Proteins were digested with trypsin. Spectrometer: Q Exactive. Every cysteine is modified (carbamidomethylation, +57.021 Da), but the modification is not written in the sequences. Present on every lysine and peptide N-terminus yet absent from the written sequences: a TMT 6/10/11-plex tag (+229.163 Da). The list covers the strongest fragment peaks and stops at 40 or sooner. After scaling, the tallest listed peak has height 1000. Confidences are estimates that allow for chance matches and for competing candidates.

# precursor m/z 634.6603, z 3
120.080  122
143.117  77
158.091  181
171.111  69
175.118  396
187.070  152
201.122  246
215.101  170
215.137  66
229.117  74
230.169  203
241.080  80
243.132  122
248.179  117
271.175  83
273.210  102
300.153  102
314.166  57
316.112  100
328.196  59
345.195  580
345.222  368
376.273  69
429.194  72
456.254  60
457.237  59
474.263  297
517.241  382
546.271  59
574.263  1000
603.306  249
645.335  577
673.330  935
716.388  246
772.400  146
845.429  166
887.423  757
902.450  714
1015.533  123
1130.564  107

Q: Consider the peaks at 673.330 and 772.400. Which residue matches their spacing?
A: A residue mass of 99.068, that of valine (V), matches the observed gap of 99.070.

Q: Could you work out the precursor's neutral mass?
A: Computed: 1900.959 Da. Method: (m/z − 1.00728) × 3.

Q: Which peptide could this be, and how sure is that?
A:
1. N[+0.9840]GDGVVDIGELQ[+0.9840]EGLR (prob. 0.99)

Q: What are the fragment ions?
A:
143.117 → int IG-CO
158.091 → y1-NH3
171.111 → int IG
175.118 → y1
187.070 → int GE
201.122 → int DI-CO
215.101 → int VD
215.137 → int EL-CO
229.117 → int DI
230.169 → intact tag
243.132 → int EL
271.175 → y2-NH3
300.153 → int IGE
314.166 → int VVD
316.112 → int Q[+0.9840]EG
328.196 → y3-NH3
345.195 → b1
345.222 → y3
429.194 → int GELQ[+0.9840]
456.254 → y4-H2O
457.237 → y4-NH3
474.263 → y4
517.241 → b3
546.271 → a4
574.263 → b4
603.306 → y5
645.335 → a5
673.330 → b5
716.388 → y6
772.400 → b6
845.429 → y7
887.423 → b7
902.450 → y8
1015.533 → y9
1130.564 → y10

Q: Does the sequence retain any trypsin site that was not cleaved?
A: Missed cleavages: none.

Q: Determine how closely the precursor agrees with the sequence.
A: Against the calculated m/z of 634.6600, the error is +0.5 ppm.

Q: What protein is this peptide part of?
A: Mitochondrial adenyl nucleotide antiporter SLC25A24 (SLC25A24, Q6NUK1), residues 34 to 49.

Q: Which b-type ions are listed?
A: b1, b3, b4, b5, b6 and b7.